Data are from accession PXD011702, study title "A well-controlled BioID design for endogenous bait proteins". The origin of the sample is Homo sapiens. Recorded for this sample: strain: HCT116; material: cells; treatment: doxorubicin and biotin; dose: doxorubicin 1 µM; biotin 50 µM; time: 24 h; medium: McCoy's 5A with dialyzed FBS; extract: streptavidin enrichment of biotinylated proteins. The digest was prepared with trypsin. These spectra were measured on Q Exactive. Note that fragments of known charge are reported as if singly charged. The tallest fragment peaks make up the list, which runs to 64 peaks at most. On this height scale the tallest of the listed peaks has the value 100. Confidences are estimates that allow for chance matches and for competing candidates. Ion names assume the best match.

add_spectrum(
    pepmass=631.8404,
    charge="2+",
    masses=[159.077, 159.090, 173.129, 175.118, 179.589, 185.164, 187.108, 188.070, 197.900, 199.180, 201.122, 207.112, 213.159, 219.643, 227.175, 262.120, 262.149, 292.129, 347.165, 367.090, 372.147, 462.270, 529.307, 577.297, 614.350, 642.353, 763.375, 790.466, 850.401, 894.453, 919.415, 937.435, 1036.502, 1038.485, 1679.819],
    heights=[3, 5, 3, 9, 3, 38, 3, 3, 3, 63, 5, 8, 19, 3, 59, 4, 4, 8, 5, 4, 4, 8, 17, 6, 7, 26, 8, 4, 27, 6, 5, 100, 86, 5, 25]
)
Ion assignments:
175.118 → y1
462.270 → y4
577.297 → y5
763.375 → y6
850.401 → y7
937.435 → y8
1036.502 → y9
227.175 → b2
919.415 → y8-18
199.180 → a2
185.164 → LV-28 internal
187.108 → VS internal
213.159 → LV internal
159.090 → immonium W
Sequence: LLVSSWDTSVR, probability 99%
Modifications: none; Elemental formula: C56H91N15O18; Theoretical neutral mass: 1261.6667 Da; Cleavages seen: 7 of 10; From protein: Mitotic checkpoint protein BUB3 (BUB3, O43684); Position in protein: 30-40; Organism: Homo sapiens; Specificity: one end was not made by the enzyme